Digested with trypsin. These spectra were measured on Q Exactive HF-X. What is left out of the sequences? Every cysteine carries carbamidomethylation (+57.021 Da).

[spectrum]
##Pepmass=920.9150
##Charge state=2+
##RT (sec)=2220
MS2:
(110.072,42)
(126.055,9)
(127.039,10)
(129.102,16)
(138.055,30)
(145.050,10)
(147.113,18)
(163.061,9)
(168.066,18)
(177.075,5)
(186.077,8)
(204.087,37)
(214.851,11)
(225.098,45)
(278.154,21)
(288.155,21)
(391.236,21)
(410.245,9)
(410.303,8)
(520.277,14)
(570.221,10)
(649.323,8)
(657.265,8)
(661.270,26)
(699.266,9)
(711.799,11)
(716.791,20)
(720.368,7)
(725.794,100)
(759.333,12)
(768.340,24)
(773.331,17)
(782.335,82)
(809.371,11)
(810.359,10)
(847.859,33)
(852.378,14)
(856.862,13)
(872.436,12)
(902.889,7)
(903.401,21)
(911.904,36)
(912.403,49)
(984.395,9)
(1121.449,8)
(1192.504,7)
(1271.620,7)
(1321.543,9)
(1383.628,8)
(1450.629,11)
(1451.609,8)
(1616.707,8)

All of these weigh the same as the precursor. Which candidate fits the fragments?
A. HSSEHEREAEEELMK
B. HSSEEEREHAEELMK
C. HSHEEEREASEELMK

Answer: B

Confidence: 90%
Identified fragments:
m/z 147.113: y1
m/z 278.154: y2
m/z 391.236: y3
m/z 520.277: y4
m/z 649.323: y5
m/z 720.368: y6
m/z 1271.620: y10
m/z 1616.707: y13
m/z 852.378: y14(2+)
m/z 225.098: b2
m/z 570.221: b5
m/z 699.266: b6
m/z 984.395: b8
m/z 1121.449: b9
m/z 1192.504: b10
m/z 1321.543: b11
m/z 661.270: b11(2+)
m/z 725.794: b12(2+)
m/z 782.335: b13(2+)
m/z 847.859: b14(2+)
m/z 129.102: y1-18
m/z 1383.628: y11-17
m/z 716.791: b12-18(2+)
m/z 773.331: b13-18(2+)
m/z 911.904: precursor-18(2+)
m/z 912.403: precursor-17(2+)
m/z 110.072: imm(H)